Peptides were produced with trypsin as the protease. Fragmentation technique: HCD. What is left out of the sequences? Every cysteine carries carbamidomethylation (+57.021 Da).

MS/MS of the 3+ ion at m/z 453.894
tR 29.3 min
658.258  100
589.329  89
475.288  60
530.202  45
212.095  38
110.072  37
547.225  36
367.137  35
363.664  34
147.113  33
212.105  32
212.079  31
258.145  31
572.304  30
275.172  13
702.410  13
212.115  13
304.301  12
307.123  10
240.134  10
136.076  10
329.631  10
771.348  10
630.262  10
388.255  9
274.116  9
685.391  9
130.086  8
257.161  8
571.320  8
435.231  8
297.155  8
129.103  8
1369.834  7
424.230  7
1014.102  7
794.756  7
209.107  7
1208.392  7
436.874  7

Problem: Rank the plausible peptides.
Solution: DNHYQINSIQK, probability 99%

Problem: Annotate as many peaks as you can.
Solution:
b5: 658.26
y5: 589.33
y4: 475.29
b4: 530.20
immonium H: 110.07
b3: 367.14
y1: 147.11
y2-NH3: 258.15
y5-NH3: 572.30
y2: 275.17
y6: 702.41
immonium Y: 136.08
b5²⁺: 329.63
b6: 771.35
a5: 630.26
y3: 388.26
y6-NH3: 685.39
y1-NH3: 130.09
y2-H2O: 257.16
y5-H2O: 571.32
y1-H2O: 129.10

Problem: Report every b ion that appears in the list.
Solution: b3, b4, b5 and b6.

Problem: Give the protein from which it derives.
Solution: Zinc finger and BTB domain-containing protein 1 (ZBTB1, Q9Y2K1), residues 513 to 523.